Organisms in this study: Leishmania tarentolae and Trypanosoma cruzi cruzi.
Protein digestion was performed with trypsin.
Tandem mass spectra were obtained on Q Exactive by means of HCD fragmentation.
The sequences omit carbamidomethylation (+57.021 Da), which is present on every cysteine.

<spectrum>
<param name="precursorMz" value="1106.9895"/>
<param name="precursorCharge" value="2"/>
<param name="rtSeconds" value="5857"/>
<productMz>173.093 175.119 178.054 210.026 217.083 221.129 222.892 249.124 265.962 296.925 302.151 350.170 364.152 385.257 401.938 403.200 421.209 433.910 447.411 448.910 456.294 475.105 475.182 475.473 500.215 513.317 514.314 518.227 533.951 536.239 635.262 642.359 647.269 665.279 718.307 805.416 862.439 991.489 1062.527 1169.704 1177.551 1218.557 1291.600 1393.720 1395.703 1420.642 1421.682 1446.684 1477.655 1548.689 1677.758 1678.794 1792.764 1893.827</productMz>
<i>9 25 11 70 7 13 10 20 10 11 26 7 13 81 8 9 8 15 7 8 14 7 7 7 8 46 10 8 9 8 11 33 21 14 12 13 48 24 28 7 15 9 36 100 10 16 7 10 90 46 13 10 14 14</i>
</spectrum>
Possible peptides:
1. ATFTDEAGENDAEGYEGAPLR - 0.99
Chemical formula: C93H137N25O38
Calculated monoisotopic mass: 2211.9556 Da
Mass error: +4.0 ppm
Matched intensity: 67%
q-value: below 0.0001
From protein: rRNA adenine N(6)-methyltransferase (LtaPh_3508900, A0A640KTY2)
Protein positions: 349-369
Measured neutral mass: 2211.964 Da
Stretches of unproven order: A1-T2, P19-L20
Fragment ions: b2 = 173.09; y1 = 175.12; internal TD = 217.08; internal TF-CO = 221.13; internal TF = 249.12; b3-H2O = 302.15; internal TFT = 350.17; internal FTD = 364.15; y3 = 385.26; b4-H2O = 403.20; b4 = 421.21; y4 = 456.29; y5 = 513.32; b5-H2O = 518.23; b5 = 536.24; y6 = 642.36; b6-H2O = 647.27; b6 = 665.28; b7-H2O = 718.31; y7 = 805.42; y8 = 862.44; y9 = 991.49; y10 = 1062.53; y11 = 1177.55; y12 = 1291.60; y13 = 1420.64; y14 = 1477.66; y15 = 1548.69; y16 = 1677.76; y17 = 1792.76; y18 = 1893.83